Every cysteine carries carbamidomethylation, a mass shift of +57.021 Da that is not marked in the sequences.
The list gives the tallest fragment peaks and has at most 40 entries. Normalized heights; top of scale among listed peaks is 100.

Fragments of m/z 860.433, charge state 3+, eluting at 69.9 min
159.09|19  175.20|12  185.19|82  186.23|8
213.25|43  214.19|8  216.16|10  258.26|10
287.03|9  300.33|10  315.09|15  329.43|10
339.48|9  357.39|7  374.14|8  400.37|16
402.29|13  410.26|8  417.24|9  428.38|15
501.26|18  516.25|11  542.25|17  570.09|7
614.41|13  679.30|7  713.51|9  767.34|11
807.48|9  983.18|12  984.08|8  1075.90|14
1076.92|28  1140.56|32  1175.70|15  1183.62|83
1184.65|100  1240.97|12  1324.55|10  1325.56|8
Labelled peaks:
- b11 or y21 2+, 1183.62
- a2, 185.19
- b2, 213.25
- immonium W, 159.09
- a5 or y3-NH3, 400.37
- b5, 428.38
- y18 2+, 1075.90
- b6, 614.41
- y17 2+, 983.18
- y1, 175.20
- y4, 516.25
- y13 2+, 767.34
- b3, 300.33
- y3, 417.24
- b7, 713.51
- y6, 807.48
- b5-H2O, 410.26
- y5, 679.30
Putative IDs:
1. VLSGAWVGFEHAGFQGQQYVLER isolated at M+1 (confidence 50%)
2. VLSGAWVGFEHAGFQ[Deamidated]GQQYVLER (confidence 20%)
3. VLSGAWVGFEHAGFQGQ[Deamidated]QYVLER (confidence 15%)

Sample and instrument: The biological material was derived from Mus musculus. Experimental condition: material: retina; genotype: RhoP23H/WT heterozygous; health: retinitis pigmentosa model (autosomal dominant). Protein digestion was performed with trypsin. The measurements used Orbitrap Fusion Lumos as the mass spectrometer and HCD for fragmentation. Low-resolution MS/MS; allow 0.5 m/z on fragment masses.